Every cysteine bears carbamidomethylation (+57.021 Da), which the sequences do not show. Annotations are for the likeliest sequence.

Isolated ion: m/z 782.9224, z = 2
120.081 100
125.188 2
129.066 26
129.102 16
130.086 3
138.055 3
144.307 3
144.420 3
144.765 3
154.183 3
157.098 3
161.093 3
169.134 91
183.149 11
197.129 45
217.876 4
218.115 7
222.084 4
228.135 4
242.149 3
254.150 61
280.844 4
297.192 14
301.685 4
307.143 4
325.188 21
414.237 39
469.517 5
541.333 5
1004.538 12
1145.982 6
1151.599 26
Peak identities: 161.093 -> y2, 218.115 -> y3, 414.237 -> y5, 541.333 -> b5, 1004.538 -> b10, 1151.599 -> b11, 228.135 -> internal VGA, 254.150 -> internal PVG, 325.188 -> internal PVGA, 120.081 -> immonium F
Proposed peptide: KLDALTTGFGFPVGAA (fairly high)
Mods: none; Neutral mass: 1563.830 Da; Order not fixed by the main ion series: K1-L5, T6-G10, P12-V13

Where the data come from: Origin (species): Mus musculus. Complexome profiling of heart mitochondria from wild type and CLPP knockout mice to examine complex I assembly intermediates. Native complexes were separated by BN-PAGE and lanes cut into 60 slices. Recorded for this sample: material: heart mitochondria; extract: digitonin, BN-PAGE gel slices. The peptides come from proteins digested with trypsin. MS used: Q Exactive. Fragment peaks have been charge-reduced to 1+ wherever their charge could be determined.